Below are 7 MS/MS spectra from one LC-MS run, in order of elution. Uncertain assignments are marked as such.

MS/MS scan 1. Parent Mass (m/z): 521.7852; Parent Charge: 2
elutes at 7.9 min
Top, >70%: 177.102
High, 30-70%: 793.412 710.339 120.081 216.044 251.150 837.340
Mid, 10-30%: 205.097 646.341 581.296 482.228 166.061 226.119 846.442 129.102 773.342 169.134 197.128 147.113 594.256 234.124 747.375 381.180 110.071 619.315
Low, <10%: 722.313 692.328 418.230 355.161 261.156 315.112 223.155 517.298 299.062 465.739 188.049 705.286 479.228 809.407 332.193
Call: PVVQTTGNAR (prob. 0.65); else something unlisted (prob. 0.35)
Measured neutral mass: 1041.556 Da
Fragment assignments: a2 169.134 | b2 197.128 | y6 619.315 | y7 747.375 | y8 846.442

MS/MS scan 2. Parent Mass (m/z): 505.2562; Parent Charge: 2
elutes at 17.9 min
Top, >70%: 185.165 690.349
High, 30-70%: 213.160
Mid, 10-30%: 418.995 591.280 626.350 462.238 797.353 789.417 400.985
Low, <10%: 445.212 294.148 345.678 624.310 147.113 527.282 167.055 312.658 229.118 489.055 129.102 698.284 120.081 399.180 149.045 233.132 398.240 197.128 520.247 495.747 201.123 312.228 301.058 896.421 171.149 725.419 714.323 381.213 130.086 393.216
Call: LVVEC[+57.0215]VM[+31.9898]K (prob. 0.85); else something unlisted (prob. 0.15)
Theoretical neutral mass: 1008.4984 Da
Organism: Homo sapiens
Measured neutral mass: 1008.498 Da
Fragment assignments: y1-H2O 129.102 | y1-NH3 130.086 | y1 147.113 | a2 185.165 | b2 213.160 | b3 312.228 | y6²⁺ 399.180 | y5 698.284 | y6 797.353 | y7 896.421

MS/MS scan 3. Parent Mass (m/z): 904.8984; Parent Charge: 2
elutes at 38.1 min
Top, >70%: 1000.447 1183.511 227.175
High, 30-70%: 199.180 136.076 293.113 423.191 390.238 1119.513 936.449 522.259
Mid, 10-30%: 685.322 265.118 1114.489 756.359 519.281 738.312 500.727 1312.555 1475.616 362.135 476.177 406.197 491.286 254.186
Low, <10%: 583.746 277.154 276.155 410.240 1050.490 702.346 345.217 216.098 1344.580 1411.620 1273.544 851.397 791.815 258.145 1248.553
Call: LLYEC[+57.0215]NPM[+31.9898]AYVM[+15.9949]EK (prob. 0.85); else something unlisted (prob. 0.15)
Theoretical neutral mass: 1807.7831 Da
Organism: Homo sapiens
Measured neutral mass: 1807.782 Da
Fragment assignments: immonium Y 136.076 | a2 199.180 | b2 227.175 | y2-H2O 258.145 | y2 276.155 | b3 390.238 | int(LYE) 406.197 | y3 423.191 | a4 491.286 | b4 519.281 | y4 522.259 | y5 685.322 | y6 756.359 | y12²⁺ 791.815

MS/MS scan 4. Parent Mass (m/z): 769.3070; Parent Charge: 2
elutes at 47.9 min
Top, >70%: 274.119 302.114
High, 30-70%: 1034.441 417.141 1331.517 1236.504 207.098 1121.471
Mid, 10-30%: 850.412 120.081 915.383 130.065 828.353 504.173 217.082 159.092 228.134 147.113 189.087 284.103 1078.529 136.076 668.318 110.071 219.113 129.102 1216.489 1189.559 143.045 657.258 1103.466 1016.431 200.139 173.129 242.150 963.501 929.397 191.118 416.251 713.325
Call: DWDSPYSHDLDTS (prob. 0.90)
Theoretical neutral mass: 1536.6005 Da
Organism: Homo sapiens
Measured neutral mass: 1536.599 Da
Termini: one end was not made by the enzyme
Fragment assignments: immonium H 110.071 | immonium Y 136.076 | immonium W 159.092 | y2-H2O 189.087 | y2 207.098 | int(DT) 217.082 | a2 274.119 | b2-H2O 284.103 | b2 302.114 | b3 417.141 | b4 504.173 | b11-H2O²⁺ 657.258 | int(PYSHDL) 713.325 | y9-H2O 1016.431 | y9 1034.441 | y10-H2O 1103.466 | y10 1121.471 | b10 1216.489 | y11 1236.504 | b11 1331.517

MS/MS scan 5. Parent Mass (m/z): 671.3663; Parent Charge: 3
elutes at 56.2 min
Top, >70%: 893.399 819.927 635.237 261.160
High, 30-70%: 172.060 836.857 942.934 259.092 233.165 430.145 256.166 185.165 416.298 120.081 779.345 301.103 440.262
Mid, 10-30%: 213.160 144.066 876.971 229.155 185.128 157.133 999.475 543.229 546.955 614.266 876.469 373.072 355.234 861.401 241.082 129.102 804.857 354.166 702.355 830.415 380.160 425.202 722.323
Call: FLIPNASQAESK[+57.0215]VFYLK (prob. 0.35); else something unlisted (prob. 0.65)
Measured neutral mass: 2011.077 Da
Fragment assignments: immonium F 120.081 | y1-H2O 129.102 | a2 233.165 | b2 261.160 | y14³⁺ 546.955 | y14²⁺ 819.927 | y15²⁺ 876.469 | y15²⁺ M+1 876.971

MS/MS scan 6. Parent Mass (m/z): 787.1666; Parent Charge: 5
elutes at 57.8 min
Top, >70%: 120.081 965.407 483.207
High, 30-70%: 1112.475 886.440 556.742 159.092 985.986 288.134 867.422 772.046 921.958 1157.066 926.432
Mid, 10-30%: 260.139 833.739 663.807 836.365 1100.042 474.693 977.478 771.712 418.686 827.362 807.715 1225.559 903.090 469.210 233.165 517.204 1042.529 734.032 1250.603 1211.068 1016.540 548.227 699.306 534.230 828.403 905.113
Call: AQAHAENNEFITW[+15.9949]NDIQAC[+57.0215]VDHVNLVVQEEHER (prob. 0.20); else AQAHAENNEFITWNDIQAC[+57.0215]VDH[+15.9949]VNLVVQEEHER (prob. 0.15); else something unlisted (prob. 0.65)
The doubt is over which residue is modified.
Measured neutral mass: 3930.797 Da
Fragment assignments, assuming the first: immonium F 120.081 | immonium W 159.092 | b8²⁺ 418.686 | b9-NH3²⁺ 474.693 | b9²⁺ 483.207 | b10-NH3²⁺ 548.227 | b10²⁺ 556.742 | b12²⁺ 663.807 | y5 699.306 | y6 827.362 | b8 836.365 | y22³⁺ 903.090 | y7 926.432 | b9 965.407 | b10 1112.475 | b11 1225.559

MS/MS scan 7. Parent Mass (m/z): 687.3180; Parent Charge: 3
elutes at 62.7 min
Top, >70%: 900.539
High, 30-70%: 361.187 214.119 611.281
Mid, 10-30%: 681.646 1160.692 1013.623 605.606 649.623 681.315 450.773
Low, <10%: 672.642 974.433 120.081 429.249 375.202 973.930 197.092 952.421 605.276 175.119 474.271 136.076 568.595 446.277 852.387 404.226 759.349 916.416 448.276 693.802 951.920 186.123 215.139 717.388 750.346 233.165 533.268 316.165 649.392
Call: IDQWLEQYTQAIETAGR, carrying a calcium ion in place of two protons (+37.947 Da) at an undetermined site (prob. 0.75); else something unlisted (prob. 0.25)
Measured neutral mass: 2058.932 Da
Fragment assignments: immonium Y 136.076 | y1 175.119 | y4 404.226 | y5 533.268 | y14³⁺ 568.595 | y15³⁺ 611.281 | y16³⁺ 649.623 | parent-H2O³⁺ 681.315 | parent-NH3³⁺ 681.646 | y12-H2O²⁺ 693.802 | y7 717.388 | y13-H2O²⁺ 750.346 | y13²⁺ 759.349 | y14²⁺ 852.387 | y15²⁺ 916.416 | y16²⁺ 973.930 | y16²⁺ M+1 974.433

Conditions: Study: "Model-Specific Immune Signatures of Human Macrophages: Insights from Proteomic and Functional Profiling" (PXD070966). The material is from Homo sapiens. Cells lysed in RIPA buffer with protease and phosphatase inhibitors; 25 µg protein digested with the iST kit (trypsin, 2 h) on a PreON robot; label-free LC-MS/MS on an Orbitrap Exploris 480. Digestion protease: trypsin. Instrument = Orbitrap Exploris 480; fragmentation = HCD.